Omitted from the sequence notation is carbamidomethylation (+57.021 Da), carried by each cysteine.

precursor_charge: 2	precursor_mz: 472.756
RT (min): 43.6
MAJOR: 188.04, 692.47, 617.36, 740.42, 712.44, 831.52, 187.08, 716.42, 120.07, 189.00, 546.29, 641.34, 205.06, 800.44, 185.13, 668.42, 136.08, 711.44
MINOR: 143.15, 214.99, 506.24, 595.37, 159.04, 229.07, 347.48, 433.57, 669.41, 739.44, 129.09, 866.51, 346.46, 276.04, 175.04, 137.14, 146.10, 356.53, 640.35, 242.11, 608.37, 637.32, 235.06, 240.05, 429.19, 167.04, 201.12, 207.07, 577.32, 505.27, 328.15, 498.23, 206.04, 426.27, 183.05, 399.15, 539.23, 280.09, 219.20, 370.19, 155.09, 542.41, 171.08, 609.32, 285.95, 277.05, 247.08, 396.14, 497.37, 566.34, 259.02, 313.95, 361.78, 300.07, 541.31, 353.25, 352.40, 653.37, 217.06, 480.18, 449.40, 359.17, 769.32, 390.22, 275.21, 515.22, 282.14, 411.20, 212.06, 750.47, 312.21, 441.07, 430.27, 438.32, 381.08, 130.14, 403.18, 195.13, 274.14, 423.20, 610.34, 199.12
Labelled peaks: 185.13 (y1) | 300.07 (y2) | 546.29 (y4) | 274.14 (y4 2+) | 617.36 (y5) | 716.42 (y6) | 831.52 (y7) | 229.07 (b2) | 328.15 (b3) | 282.14 (y2-H2O) | 201.12 (a2) | 399.15 (y3 or b4) | 120.07 (imm F)
Hits:
- IDVAFVDR[+10.0083] (0.99)
Elemental formula: C36[13C]6H67N7[15N]4O13
Theoretical neutral mass: 943.5003 Da
Backbone bonds with an ion: 6 of 7
Stretches of unproven order: F5-V6

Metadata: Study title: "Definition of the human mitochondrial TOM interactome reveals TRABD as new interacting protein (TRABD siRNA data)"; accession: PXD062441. Organism: Homo sapiens. Conditions of this sample: strain: HEK293 Flp-In T-REx; material: whole cell lysate; medium: SILAC DMEM high glucose with 10% dialyzed FBS; time: 72 h after siRNA transfection; silac mix: TRABD siRNA versus non-targeting siRNA. The peptides come from proteins digested with trypsin. Precursors were fragmented using HCD; instrument: Orbitrap Ascend. Fragment tolerance: 0.5 m/z.